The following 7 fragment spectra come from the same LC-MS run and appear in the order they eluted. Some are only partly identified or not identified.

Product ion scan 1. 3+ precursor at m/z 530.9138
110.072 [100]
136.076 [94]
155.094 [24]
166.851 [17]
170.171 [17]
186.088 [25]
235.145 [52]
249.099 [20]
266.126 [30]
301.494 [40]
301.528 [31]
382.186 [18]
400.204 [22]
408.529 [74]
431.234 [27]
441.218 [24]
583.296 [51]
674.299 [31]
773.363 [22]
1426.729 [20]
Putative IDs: not identified

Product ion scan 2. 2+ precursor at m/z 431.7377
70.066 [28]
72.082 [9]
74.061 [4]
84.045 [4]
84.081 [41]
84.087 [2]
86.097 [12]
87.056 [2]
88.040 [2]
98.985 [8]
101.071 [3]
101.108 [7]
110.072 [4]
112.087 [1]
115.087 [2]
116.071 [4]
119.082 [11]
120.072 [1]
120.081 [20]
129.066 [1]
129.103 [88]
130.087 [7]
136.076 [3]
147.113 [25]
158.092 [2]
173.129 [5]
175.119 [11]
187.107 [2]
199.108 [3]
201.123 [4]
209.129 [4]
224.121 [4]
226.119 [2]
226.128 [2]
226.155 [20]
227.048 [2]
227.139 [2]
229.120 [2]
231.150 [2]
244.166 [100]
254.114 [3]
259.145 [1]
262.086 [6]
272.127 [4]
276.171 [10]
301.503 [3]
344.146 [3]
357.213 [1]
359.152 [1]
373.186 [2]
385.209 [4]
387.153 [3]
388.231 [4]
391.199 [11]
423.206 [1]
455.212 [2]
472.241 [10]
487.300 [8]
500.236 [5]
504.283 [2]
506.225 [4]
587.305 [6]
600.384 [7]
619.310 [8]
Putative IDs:
1. KTELDTR - moderate, 65%
2. something unlisted - very weak, 35%
Peak annotations: imm T (74.061) | imm E-H2O (84.045) | imm K-NH3 (84.081) | imm L/I (86.097) | imm D (88.040) | a(1) (101.108) | imm R-NH3 (112.087) | y(1)-NH3 (158.092) | y(1) (175.119) | y(2)-NH3 (259.145) | y(2) (276.171) | y(3)-H2O (373.186) | y(3) (391.199) | y(4) (504.283) | b(5) (587.305)

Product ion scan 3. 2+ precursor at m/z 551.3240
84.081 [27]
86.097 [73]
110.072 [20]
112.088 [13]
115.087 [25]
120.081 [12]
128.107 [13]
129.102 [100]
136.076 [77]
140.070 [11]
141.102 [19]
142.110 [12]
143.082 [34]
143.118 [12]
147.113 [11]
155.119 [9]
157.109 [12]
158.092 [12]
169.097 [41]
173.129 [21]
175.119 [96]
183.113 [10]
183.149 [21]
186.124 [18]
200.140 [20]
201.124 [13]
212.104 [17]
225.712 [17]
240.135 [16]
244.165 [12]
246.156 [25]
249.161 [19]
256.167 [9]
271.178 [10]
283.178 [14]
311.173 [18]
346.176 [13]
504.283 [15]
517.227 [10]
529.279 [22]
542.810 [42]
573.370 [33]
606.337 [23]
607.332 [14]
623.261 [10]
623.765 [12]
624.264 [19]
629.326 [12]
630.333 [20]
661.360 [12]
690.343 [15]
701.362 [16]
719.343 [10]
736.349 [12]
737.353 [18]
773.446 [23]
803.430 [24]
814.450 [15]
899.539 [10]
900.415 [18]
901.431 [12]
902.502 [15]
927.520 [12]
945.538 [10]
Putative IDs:
1. RGVTDTAIIR - moderate, 80%
2. something unlisted - very weak, 20%
Peak annotations: imm L/I (86.097) | imm R-NH3 (112.088) | y(1)-H2O (157.109) | y(1)-NH3 (158.092) | y(1) (175.119) | y(2)-NH3 (271.178) | b(5) (529.279) | p-NH3^2 (542.810) | y(5) (573.370) | b(7) (701.362) | b(8) (814.450) | b(9) (927.520) | y(9) (945.538)

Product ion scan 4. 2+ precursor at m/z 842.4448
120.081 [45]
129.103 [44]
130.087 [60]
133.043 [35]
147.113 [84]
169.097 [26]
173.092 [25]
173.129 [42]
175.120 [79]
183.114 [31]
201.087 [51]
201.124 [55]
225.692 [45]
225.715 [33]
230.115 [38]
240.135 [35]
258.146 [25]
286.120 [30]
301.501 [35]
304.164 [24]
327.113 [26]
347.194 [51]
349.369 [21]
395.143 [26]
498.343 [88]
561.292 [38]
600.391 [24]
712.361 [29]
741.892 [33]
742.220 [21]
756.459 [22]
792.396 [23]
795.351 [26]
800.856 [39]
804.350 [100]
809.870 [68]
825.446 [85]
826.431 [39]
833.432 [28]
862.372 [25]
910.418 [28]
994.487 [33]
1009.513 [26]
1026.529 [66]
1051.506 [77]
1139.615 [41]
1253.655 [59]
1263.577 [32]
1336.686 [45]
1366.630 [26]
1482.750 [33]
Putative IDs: none found

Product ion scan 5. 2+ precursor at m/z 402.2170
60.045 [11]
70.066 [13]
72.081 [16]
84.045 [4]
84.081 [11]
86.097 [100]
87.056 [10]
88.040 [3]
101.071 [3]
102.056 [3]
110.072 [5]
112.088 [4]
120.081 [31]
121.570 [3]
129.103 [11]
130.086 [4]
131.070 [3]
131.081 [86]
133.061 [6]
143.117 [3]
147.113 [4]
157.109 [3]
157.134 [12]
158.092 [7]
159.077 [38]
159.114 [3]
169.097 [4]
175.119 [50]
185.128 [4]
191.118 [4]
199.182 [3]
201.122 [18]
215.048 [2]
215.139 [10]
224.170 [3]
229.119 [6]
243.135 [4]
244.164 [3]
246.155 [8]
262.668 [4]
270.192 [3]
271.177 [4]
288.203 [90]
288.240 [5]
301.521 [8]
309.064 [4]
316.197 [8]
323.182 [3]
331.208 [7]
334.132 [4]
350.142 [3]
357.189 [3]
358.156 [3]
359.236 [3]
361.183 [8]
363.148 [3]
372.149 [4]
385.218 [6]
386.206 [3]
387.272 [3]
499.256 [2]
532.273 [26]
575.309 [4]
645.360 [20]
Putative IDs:
1. SALEDLR - weak, 45%
2. something unlisted - weak, 55%
Peak annotations: a(1) (60.045) | imm E-H2O (84.045) | imm L/I (86.097) | imm D (88.040) | imm E (102.056) | imm R-NH3 (112.088) | a(2) (131.081) | y(1)-H2O (157.109) | int. AL-CO (157.134) | y(1)-NH3 (158.092) | b(2) (159.077) | y(1) (175.119) | int. AL (185.128) | int. DL-CO (201.122) | int. LE-CO (215.139) | int. DL (229.119) | int. LE (243.135) | a(3) (244.164) | y(2)-H2O (270.192) | y(2)-NH3 (271.177) | y(2) (288.203) | y(5)^2 (323.182) | y(3)-H2O (385.218) | y(3)-NH3 (386.206) | y(4) (532.273) | y(5) (645.360)

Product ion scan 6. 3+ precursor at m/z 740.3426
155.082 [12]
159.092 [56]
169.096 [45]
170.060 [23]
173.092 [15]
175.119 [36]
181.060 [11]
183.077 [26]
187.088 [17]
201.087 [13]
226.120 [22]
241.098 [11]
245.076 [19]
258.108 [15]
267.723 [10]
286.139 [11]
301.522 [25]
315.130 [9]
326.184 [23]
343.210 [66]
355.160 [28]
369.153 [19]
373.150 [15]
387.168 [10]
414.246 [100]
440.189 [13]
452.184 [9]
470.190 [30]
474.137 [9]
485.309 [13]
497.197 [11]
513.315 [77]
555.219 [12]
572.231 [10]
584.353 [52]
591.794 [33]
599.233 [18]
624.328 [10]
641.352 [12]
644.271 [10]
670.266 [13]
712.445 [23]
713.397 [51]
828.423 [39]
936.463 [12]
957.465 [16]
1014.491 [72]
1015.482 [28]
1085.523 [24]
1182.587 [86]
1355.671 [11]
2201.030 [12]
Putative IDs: unassigned

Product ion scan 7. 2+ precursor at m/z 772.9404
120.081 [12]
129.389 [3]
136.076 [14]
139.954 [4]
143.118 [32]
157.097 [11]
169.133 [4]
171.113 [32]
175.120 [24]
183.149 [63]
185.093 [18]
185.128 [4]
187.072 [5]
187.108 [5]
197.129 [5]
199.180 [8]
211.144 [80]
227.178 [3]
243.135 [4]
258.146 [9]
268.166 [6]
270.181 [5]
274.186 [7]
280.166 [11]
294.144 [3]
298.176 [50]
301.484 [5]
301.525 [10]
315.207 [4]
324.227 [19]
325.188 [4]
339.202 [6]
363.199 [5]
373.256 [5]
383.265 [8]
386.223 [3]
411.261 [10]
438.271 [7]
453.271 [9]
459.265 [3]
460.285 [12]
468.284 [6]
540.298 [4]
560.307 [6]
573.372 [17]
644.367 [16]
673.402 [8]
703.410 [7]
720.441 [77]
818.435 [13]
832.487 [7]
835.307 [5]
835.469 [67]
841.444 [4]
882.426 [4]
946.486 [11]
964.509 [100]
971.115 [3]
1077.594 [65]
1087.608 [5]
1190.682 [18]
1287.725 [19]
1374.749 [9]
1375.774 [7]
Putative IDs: none found

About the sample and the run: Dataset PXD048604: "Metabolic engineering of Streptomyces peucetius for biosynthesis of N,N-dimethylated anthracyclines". Sample origin: Streptomyces peucetius subsp. caesius. Biomass lysed in SDS buffer, chloroform-methanol precipitation, RapiGest, DTT/iodoacetamide, trypsin digestion, StageTip C18 desalting; nanoLC (HSS T3 C18) on Q Exactive HF, positive DDA, MaxQuant LFQ. The digestion used trypsin. The fragmentation method was HCD, and the measurements were made on Q Exactive HF.